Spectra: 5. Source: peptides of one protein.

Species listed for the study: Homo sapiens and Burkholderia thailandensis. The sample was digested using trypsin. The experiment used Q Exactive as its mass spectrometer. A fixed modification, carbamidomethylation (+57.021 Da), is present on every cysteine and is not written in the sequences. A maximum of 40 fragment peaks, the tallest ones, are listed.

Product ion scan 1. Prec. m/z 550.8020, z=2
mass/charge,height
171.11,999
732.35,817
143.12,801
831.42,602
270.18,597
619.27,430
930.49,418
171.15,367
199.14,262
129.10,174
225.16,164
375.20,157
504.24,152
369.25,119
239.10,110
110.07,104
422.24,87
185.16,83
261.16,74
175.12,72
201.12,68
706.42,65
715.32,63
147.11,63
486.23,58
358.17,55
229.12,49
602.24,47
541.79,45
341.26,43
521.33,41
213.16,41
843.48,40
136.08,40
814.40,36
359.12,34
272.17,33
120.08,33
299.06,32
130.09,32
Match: AVVVIDENNK
Match confidence: 0.99
Peak assignments:
mz,ion
147.11,y(1)
261.16,y(2)
375.20,y(3)
504.24,y(4)
619.27,y(5)
732.35,y(6)
831.42,y(7)
930.49,y(8)
171.11,b(2)
270.18,b(3)
369.25,b(4)
129.10,y(1)-H2O
130.09,y(1)-NH3
358.17,y(3)-NH3
486.23,y(4)-H2O
602.24,y(5)-NH3
715.32,y(6)-NH3
814.40,y(7)-NH3
143.12,a(2)
341.26,a(4)
541.79,parent-H2O 2+
171.15,internal VV-CO
185.16,internal VI-CO
199.14,internal VV
201.12,internal ID-CO
213.16,internal VI
229.12,internal ID
359.12,internal DEN

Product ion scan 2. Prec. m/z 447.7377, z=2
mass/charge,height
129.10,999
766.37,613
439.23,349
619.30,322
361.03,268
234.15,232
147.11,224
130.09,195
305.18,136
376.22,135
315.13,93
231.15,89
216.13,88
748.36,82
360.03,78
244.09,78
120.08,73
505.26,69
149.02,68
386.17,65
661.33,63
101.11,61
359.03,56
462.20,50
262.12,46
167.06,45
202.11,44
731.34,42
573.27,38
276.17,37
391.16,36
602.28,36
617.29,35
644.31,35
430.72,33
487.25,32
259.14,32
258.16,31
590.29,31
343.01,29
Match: KFNEAASK
Match confidence: 0.99
Peak assignments:
mz,ion
147.11,y(1)
234.15,y(2)
305.18,y(3)
376.22,y(4)
505.26,y(5)
619.30,y(6)
766.37,y(7)
276.17,b(2)
590.29,b(5)
661.33,b(6)
748.36,b(7)
129.10,y(1)-H2O
130.09,y(1)-NH3
216.13,y(2)-H2O
487.25,y(5)-H2O
602.28,y(6)-NH3
258.16,b(2)-H2O
259.14,b(2)-NH3
573.27,b(5)-NH3
101.11,a(1)
439.23,parent-NH3 2+
244.09,internal NE
262.12,internal FN
315.13,internal NEA
386.17,internal NEAA
391.16,internal FNE
462.20,internal FNEA
120.08,immonium F

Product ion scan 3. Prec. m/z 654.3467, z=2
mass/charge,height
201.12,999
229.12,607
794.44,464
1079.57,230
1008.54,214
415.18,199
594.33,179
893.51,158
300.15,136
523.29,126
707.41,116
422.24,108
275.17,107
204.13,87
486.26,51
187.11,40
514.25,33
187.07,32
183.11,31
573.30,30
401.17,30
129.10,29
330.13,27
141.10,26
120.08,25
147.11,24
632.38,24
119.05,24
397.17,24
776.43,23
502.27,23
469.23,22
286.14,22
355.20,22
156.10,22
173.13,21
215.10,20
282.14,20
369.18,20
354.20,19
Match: DLADVSLATFAGK
Match confidence: 0.99
Peak assignments:
mz,ion
147.11,y(1)
204.13,y(2)
275.17,y(3)
422.24,y(4)
523.29,y(5)
594.33,y(6)
707.41,y(7)
354.20,y(7) 2+
794.44,y(8)
893.51,y(9)
1008.54,y(10)
1079.57,y(11)
229.12,b(2)
300.15,b(3)
415.18,b(4)
514.25,b(5)
129.10,y(1)-H2O
187.11,y(2)-NH3
776.43,y(8)-H2O
282.14,b(3)-H2O
397.17,b(4)-H2O
201.12,a(2)
486.26,a(5)
187.07,internal AD
215.10,internal DV
286.14,internal ADV
120.08,immonium F

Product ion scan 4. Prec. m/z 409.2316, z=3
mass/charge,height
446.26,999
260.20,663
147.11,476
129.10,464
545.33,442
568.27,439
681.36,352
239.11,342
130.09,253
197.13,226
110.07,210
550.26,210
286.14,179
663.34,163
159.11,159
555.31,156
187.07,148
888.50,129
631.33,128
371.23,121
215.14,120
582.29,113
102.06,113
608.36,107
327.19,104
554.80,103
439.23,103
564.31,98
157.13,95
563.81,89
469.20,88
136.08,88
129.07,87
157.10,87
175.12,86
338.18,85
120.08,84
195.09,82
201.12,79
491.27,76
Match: VTHTELVGEIK
Match confidence: 0.99
Peak assignments:
mz,ion
147.11,y(1)
260.20,y(2)
446.26,y(4)
545.33,y(5)
888.50,y(8)
563.81,y(10) 2+
201.12,b(2)
338.18,b(3)
439.23,b(4)
568.27,b(5)
681.36,b(6)
129.10,y(1)-H2O
130.09,y(1)-NH3
371.23,y(3)-H2O
554.80,y(10)-H2O 2+
550.26,b(5)-H2O
663.34,b(6)-H2O
157.10,internal VG
187.07,internal GE
239.11,internal TH
286.14,internal VGE
469.20,internal THTE
102.06,immonium E
110.07,immonium H
564.31,y(10) 2+ M+1

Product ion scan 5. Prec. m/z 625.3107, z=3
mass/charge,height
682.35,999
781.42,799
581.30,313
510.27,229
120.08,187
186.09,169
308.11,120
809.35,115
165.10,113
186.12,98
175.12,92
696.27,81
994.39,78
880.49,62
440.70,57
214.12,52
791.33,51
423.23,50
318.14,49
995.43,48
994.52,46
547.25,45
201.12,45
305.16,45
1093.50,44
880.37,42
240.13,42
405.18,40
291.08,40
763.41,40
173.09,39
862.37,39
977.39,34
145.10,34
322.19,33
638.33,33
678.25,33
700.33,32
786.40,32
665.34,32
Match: FCTTEGLANVVTASTFR
Match confidence: 0.99
Peak assignments:
mz,ion
175.12,y(1)
322.19,y(2)
423.23,y(3)
510.27,y(4)
581.30,y(5)
682.35,y(6)
781.42,y(7)
880.49,y(8)
308.11,b(2)
696.27,b(6)
809.35,b(7)
1093.50,b(10)
305.16,y(2)-NH3
763.41,y(7)-H2O
678.25,b(6)-H2O
791.33,b(7)-H2O
862.37,b(8)-H2O
145.10,internal TA-CO
173.09,internal TA
186.09,internal AN
186.12,internal NV-CO
201.12,internal VT
214.12,internal NV
120.08,immonium F

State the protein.
Thiol peroxidase (tpx, A0AAW9D5C4, Burkholderia thailandensis).

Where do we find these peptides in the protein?
DLADVSLATFAGK (33-45), KFNEAASK (66-73), FCTTEGLANVVTASTFR (93-109), AVVVIDENNK (134-143), VTHTELVGEIK (144-154).

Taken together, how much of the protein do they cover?
59/167 residues (35%).